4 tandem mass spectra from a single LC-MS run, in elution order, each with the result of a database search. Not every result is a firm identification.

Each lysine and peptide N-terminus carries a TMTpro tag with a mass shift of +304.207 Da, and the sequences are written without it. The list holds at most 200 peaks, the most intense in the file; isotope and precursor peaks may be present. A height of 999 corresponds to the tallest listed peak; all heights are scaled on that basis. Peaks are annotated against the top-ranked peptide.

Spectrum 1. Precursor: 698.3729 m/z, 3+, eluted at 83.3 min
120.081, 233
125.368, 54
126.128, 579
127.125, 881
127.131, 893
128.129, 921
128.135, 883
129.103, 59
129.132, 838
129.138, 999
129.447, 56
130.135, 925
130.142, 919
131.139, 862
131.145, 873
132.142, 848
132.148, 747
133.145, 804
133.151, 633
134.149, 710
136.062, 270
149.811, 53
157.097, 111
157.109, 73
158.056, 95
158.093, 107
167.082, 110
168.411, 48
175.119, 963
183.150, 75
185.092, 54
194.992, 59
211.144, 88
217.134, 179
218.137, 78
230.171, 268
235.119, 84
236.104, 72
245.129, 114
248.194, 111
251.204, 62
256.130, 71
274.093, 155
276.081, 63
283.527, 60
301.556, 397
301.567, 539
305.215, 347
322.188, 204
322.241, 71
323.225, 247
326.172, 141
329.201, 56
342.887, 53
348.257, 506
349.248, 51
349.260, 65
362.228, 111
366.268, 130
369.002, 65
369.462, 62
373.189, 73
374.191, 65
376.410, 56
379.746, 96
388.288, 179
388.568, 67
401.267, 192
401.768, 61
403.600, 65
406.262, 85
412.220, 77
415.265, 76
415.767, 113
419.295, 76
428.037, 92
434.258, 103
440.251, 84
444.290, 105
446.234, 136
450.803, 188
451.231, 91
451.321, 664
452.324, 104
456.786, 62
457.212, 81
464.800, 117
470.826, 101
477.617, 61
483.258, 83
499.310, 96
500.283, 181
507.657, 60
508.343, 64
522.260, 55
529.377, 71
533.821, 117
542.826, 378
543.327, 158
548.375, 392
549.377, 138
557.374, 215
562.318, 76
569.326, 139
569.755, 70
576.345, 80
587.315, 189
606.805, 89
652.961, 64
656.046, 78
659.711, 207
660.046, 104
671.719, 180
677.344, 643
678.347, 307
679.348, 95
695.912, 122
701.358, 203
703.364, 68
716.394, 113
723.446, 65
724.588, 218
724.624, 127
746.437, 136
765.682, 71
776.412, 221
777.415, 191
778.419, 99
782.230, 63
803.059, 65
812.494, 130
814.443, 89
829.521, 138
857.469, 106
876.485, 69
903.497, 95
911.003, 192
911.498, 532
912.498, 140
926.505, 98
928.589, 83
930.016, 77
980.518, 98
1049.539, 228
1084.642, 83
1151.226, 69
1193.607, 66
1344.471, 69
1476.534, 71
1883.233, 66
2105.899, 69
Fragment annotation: 175.119 y1 +R; 500.283 y4 +PLD; 587.315 y5 +S; 701.358 y6 +N; 814.443 y7 +L; 911.498 y8 +P; 379.746 b4++; 829.521 b5 +A; 415.265 b5++; 928.589 b6 +V; 464.800 b6++; 157.109 y1-H2O; 158.093 y1-NH3; 483.258 y4-NH3; 980.518 y9-H2O; 557.374 b2-NH3; 812.494 b5-NH3; 406.262 b5-H2O++; 499.310 b7-H3PO4++; 1084.642 b8-H3PO4; 542.826 b8-H3PO4++; 256.130 int(PSA); 326.172 int(PLD); 412.220 int(SPLN); 305.215 intact tag; 126.128 tag reporter; 127.125 tag reporter; 127.131 tag reporter; 128.129 tag reporter; 128.135 tag reporter; 129.132 tag reporter; 129.138 tag reporter; 130.135 tag reporter; 130.142 tag reporter; 131.139 tag reporter; 131.145 tag reporter; 132.142 tag reporter; 132.148 tag reporter; 133.145 tag reporter; 133.151 tag reporter; 134.149 tag reporter; 543.327 b8-H3PO4++ iso1; 912.498 y8 iso1
Sequence: RIPSAVS[+79.9663]SPLNSPLDR - 0.55; else RIPSAVSS[+79.9663]PLNSPLDR - 0.45
The doubt is over which residue is modified.
Neutral mass: 2092.097 Da

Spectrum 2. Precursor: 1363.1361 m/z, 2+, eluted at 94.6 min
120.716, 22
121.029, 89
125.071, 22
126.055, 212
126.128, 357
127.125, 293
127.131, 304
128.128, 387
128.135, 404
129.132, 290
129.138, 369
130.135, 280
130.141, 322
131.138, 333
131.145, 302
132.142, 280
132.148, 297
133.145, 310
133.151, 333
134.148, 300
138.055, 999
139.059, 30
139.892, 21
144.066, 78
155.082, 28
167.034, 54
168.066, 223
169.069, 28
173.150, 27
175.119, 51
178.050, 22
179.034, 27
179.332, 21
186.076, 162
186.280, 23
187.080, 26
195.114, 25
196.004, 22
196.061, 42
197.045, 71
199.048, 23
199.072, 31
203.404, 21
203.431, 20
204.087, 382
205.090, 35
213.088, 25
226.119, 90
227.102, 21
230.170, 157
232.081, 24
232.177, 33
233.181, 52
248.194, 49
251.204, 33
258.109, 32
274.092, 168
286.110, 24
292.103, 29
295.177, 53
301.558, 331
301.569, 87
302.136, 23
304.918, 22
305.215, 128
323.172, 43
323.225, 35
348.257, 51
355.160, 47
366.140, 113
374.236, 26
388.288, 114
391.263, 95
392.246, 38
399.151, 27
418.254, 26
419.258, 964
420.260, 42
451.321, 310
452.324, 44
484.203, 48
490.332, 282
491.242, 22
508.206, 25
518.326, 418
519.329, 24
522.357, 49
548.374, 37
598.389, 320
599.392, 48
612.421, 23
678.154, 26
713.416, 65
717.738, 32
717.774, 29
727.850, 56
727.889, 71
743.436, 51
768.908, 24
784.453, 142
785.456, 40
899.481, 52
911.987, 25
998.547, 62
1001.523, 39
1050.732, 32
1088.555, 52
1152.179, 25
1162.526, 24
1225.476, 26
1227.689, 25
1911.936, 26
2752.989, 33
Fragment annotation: 451.321 y1 +K; 598.389 y2 +F; 713.416 y3 +D; 784.453 y4 +A; 899.481 y5 +D; 998.547 y6 +V; 419.258 b1 +N; 518.326 b2 +V; 743.436 b4 +PQ; 1001.523 b6 +EE; 1088.555 b7 +S; 391.263 a1; 490.332 a2; 355.160 int(PQE); 484.203 int(PQEE); 305.215 intact tag; 126.128 tag reporter; 127.125 tag reporter; 127.131 tag reporter; 128.128 tag reporter; 128.135 tag reporter; 129.132 tag reporter; 129.138 tag reporter; 130.135 tag reporter; 130.141 tag reporter; 131.138 tag reporter; 131.145 tag reporter; 132.142 tag reporter; 132.148 tag reporter; 133.145 tag reporter; 133.151 tag reporter; 134.148 tag reporter; 420.260 b1 iso1; 452.324 y1 iso1; 519.329 b2 iso1; 599.392 y2 iso1; 785.456 y4 iso1
Sequence: NVPQEESLEDS[+79.9663]DVDADFK - 0.90
Mods: phosphorylation on S11
Chemical formula: C101[13C]14H180N23[15N]4O46P
Bond coverage: 11 of 17
Neutral mass: 2724.258 Da
Order not shown by the fragments: P3-Q4, L8-D12

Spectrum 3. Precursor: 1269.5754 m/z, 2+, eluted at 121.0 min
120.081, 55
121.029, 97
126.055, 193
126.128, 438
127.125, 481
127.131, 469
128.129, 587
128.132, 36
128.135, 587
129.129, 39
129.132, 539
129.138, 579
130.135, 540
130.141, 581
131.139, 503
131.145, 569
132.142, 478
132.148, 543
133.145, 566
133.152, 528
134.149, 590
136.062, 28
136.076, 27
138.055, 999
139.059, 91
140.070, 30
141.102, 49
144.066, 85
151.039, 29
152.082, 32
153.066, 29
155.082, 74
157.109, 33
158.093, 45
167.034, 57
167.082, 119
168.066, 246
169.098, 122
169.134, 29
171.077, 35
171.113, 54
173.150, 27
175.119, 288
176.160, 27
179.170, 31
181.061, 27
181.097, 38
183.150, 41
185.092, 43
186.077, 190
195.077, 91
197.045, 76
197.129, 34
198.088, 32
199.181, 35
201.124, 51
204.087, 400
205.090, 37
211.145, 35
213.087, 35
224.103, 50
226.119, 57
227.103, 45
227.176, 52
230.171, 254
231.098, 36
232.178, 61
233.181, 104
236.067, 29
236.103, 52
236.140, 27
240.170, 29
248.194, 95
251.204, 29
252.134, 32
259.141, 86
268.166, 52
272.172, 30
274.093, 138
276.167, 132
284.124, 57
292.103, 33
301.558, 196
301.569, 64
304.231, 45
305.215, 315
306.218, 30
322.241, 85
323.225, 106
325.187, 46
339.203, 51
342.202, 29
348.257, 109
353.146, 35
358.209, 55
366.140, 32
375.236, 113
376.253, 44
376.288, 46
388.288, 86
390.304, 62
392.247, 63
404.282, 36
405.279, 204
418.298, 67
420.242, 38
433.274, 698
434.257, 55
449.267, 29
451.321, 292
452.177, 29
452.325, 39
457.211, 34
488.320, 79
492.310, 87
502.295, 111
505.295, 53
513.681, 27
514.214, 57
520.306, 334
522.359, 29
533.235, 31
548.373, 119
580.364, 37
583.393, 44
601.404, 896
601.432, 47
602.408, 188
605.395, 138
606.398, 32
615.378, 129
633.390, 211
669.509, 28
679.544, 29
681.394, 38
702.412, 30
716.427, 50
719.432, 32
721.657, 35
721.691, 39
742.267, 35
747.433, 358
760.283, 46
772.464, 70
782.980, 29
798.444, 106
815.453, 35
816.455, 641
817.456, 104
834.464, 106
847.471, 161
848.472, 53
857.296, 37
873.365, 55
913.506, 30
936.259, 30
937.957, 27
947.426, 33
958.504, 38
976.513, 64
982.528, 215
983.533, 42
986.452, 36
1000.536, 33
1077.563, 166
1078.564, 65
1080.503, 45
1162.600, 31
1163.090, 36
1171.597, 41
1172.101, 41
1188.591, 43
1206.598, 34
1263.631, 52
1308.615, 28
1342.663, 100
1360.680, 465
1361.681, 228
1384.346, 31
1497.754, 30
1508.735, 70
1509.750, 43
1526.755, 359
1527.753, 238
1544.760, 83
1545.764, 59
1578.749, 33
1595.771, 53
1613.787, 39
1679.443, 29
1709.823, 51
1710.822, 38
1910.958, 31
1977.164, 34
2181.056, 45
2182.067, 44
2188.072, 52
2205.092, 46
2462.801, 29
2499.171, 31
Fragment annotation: 175.119 y1 +R; 276.167 y2 +T; 375.236 y3 +V; 488.320 y4 +L; 601.404 y5 +L; 716.427 y6 +D; 847.471 y7 +M; 976.513 y8 +E; 1077.563 y9 +T; 1206.598 y10 +E; 1263.631 y11 +G; 1360.680 y12 +P; 433.274 b1 +Q; 520.306 b2 +S; 633.390 b3 +L; 747.433 b4 +N; 157.109 y1-H2O; 158.093 y1-NH3; 259.141 y2-NH3; 358.209 y3-NH3; 583.393 y5-H2O; 958.504 y8-H2O; 1188.591 y10-H2O; 1342.663 y12-H2O; 1526.755 y14-H3PO4; 502.295 b2-H2O; 615.378 b3-H2O; 816.455 b5-H3PO4; 913.506 b6-H3PO4; 1080.503 b7-H3PO4; 405.279 a1; 492.310 a2; 605.395 a3; 155.082 int(PG); 199.181 int(LL-CO); 201.124 int(SL); 213.087 int(ET-H2O); 227.176 int(LL); 231.098 int(ET); 284.124 int(PGE); 342.202 int(DLL); 514.214 int(PGETE); 305.215 intact tag; 126.128 tag reporter; 127.125 tag reporter; 127.131 tag reporter; 128.129 tag reporter; 128.132 tag reporter; 128.135 tag reporter; 129.129 tag reporter; 129.132 tag reporter; 129.138 tag reporter; 130.135 tag reporter; 130.141 tag reporter; 131.139 tag reporter; 131.145 tag reporter; 132.142 tag reporter; 132.148 tag reporter; 133.145 tag reporter; 133.152 tag reporter; 134.149 tag reporter; 306.218 intact tag iso1; 602.408 y5 iso1; 606.398 a3 iso1; 817.456 b5-H3PO4 iso1; 848.472 y7 iso1; 1078.564 y9 iso1; 1361.681 y12 iso1; 1527.753 y14-H3PO4 iso1
Sequence: QSLNS[+79.9663]PS[+79.9663]PGETEMDLLVTR - 0.90
Mods: phosphorylation on S5 and phosphorylation on S7
Chemical formula: C94[13C]7H171N25[15N]2O42P2S
Bond coverage: 16 of 18
Neutral mass: 2537.136 Da
Order not shown by the fragments: S5-S7

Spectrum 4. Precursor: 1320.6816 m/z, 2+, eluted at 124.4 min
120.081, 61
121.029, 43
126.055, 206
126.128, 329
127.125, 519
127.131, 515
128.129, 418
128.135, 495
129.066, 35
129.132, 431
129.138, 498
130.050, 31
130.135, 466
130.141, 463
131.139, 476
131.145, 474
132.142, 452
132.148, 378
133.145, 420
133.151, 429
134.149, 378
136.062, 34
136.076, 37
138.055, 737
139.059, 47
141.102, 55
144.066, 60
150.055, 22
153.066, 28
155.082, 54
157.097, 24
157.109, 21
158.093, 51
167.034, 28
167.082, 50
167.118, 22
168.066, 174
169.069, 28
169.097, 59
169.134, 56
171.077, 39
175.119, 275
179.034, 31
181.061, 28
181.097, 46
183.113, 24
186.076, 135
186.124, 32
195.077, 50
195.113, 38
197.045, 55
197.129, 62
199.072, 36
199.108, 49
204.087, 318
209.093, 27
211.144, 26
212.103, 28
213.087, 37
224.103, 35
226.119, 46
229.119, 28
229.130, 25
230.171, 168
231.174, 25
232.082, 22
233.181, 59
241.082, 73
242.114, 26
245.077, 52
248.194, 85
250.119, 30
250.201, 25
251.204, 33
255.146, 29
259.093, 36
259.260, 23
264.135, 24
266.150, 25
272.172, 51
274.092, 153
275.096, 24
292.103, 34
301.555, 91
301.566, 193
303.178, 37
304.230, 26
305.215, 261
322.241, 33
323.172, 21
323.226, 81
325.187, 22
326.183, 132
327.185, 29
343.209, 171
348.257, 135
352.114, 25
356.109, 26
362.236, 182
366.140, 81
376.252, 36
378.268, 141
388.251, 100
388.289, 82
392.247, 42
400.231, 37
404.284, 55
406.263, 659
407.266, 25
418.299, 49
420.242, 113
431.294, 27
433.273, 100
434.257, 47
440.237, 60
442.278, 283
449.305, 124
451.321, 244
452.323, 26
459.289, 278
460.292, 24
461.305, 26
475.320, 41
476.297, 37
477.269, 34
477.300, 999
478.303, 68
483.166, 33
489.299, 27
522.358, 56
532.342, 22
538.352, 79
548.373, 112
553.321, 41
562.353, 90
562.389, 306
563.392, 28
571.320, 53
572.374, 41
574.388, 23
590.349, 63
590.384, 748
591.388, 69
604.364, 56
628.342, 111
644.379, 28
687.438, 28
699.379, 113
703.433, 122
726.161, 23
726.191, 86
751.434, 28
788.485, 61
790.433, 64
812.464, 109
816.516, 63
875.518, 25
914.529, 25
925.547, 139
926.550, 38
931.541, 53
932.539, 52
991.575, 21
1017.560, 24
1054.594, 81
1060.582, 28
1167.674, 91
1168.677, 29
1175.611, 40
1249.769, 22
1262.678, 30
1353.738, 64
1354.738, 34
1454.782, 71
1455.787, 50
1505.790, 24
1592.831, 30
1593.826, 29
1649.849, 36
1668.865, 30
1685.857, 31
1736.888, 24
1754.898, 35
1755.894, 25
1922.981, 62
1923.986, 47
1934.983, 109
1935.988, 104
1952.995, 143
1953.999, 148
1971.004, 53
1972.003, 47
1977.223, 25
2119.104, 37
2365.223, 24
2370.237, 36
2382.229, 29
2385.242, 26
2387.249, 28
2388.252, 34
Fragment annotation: 175.119 y1 +R; 343.209 y3 +PA; 442.278 y4 +V; 571.320 y5 +E; 628.342 y6 +G; 699.379 y7 +A; 812.464 y8 +L; 925.547 y9 +L; 1054.594 y10 +E; 1167.674 y11 +L; 1353.738 y13 +GE; 1454.782 y14 +T; 406.263 b1 +T; 477.300 b2 +A; 590.384 b3 +L; 687.438 b4 +P; 788.485 b5 +T; 157.109 y1-H2O; 158.093 y1-NH3; 229.130 y2-NH3; 326.183 y3-NH3; 1754.898 y18-H3PO4; 1952.995 y20-H3PO4; 459.289 b2-H2O; 572.374 b3-H2O; 914.529 b7-H3PO4; 378.268 a1; 449.305 a2; 562.389 a3; 129.066 int(AG); 141.102 int(PA-CO); 169.097 int(PA); 169.134 int(VP-CO); 181.097 int(PT-H2O); 197.129 int(VP); 199.108 int(PT); 211.144 int(LP); 229.119 int(EV); 305.215 intact tag; 126.128 tag reporter; 127.125 tag reporter; 127.131 tag reporter; 128.129 tag reporter; 128.135 tag reporter; 129.132 tag reporter; 129.138 tag reporter; 130.135 tag reporter; 130.141 tag reporter; 131.139 tag reporter; 131.145 tag reporter; 132.142 tag reporter; 132.148 tag reporter; 133.145 tag reporter; 133.151 tag reporter; 134.149 tag reporter; 327.185 y3-NH3 iso1; 407.266 b1 iso1; 460.292 b2-H2O iso1; 478.303 b2 iso1; 563.392 a3 iso1; 591.388 b3 iso1; 926.550 y9 iso1; 1168.677 y11 iso1; 1354.738 y13 iso1; 1455.787 y14 iso1; 1755.894 y18-H3PO4 iso1; 1953.999 y20-H3PO4 iso1
Sequence: TALPTS[+79.9663]GSSTGELELLAGEVPAR - 0.60; else TALPTSGS[+79.9663]STGELELLAGEVPAR - 0.25; else TALPTSGSS[+79.9663]TGELELLAGEVPAR - 0.10
The doubt is over which residue is modified.
Neutral mass: 2639.349 Da

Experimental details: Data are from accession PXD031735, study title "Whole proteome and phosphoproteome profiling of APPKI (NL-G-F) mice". Sample species: Mus musculus. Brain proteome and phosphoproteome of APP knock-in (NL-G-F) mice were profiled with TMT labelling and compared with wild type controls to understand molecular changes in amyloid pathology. The sample: material: brain. Proteolytic enzyme: trypsin. Instrument: Q Exactive HF; fragmentation: HCD.